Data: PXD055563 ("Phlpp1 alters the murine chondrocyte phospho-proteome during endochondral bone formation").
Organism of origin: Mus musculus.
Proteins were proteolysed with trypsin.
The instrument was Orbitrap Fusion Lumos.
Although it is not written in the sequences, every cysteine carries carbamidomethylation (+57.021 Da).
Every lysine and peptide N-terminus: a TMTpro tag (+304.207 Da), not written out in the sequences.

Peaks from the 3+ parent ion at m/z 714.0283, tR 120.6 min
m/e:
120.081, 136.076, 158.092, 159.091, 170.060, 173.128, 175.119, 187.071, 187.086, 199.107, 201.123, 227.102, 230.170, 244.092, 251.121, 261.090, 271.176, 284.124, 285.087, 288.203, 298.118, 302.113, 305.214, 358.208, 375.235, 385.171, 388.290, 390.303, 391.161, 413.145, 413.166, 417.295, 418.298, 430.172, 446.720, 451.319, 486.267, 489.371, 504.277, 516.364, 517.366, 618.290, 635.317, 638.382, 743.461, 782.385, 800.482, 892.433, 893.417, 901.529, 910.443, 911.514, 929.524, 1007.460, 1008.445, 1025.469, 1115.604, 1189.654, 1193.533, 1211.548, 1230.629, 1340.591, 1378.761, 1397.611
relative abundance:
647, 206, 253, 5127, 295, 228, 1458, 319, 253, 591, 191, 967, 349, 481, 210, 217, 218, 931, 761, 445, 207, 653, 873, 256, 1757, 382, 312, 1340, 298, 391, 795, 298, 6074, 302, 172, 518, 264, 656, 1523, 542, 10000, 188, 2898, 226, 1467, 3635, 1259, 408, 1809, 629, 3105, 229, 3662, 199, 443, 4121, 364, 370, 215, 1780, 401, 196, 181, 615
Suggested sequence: IVPEGEWDQFMESLR
Match confidence: very high, 99%
Modifications: only the fixed ones; Calculated monoisotopic mass: 2139.0631 Da; Matched intensity: 92%; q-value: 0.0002; Protein match: RNA cytosine C(5)-methyltransferase NSUN2 (Nsun2, Q1HFZ0); Protein's organism: Mus musculus
Fragment ions:
120.081  imm F
158.092  y1-NH3
159.091  imm W
173.128  internal-SL-CO
175.119  y1
187.071  internal-EG
199.107  internal-PE-CO
201.123  internal-SL
227.102  internal-PE
244.092  internal-DQ
261.090  internal-ME
271.176  y2-NH3
284.124  internal-PEG
288.203  y2
302.113  internal-WD
305.214  tag ion
358.208  y3-NH3
375.235  y3
390.303  a1
391.161  internal-DQF
413.166  internal-PEGE
418.298  b1
430.172  internal-WDQ
446.720  y7-H2O^2
486.267  y4-H2O
489.371  a2
504.277  y4
517.366  b2
618.290  y5-NH3
635.317  y5
743.461  b4
782.385  y6
800.482  b5
892.433  y7-H2O
893.417  y7-NH3
901.529  a6
910.443  y7
911.514  b6-H2O
929.524  b6
1007.460  y8-H2O
1008.445  y8-NH3
1025.469  y8
1115.604  b7
1193.533  y9-H2O
1211.548  y9
1230.629  b8
1340.591  y10
1397.611  y11